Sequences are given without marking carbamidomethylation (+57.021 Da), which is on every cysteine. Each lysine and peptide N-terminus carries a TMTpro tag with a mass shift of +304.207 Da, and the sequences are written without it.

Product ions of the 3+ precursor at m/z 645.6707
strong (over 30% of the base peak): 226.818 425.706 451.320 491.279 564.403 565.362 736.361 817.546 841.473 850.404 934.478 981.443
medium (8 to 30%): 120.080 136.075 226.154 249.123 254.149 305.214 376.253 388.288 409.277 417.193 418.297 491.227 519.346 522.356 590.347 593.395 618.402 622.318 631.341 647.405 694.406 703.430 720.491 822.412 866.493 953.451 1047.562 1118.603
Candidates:
1. ADMNNMIFENK (confidence 99%)
Modifications: only the fixed ones | Theoretical neutral mass: 1933.9887 Da | Error: +0.8 ppm | Bond coverage: 10 of 10 | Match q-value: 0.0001 | Taxon: Bdellovibrio bacteriovorus
Labelled peaks: y1 +K (451.32), y2 +N (565.36), y3 +E (694.41), y4 +F (841.47), b1 +A (376.25), b2 +D (491.28), b3 +M (622.32), b4 +N (736.36), b5 +N (850.40), b6 +M (981.44), a5 (822.41), a6 (953.45), imm. F (120.08), intact tag (305.21)

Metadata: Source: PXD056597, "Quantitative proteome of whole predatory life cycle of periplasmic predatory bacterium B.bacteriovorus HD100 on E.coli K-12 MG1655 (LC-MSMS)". Derived from Bdellovibrio bacteriovorus HD100. Recorded for this sample: strain: HD100 and K-12 MG1655; material: cell pellet; genotype: wild type; medium: Ca/HEPES buffer. Digestion protease: trypsin. The measurements were made on Orbitrap Fusion Lumos.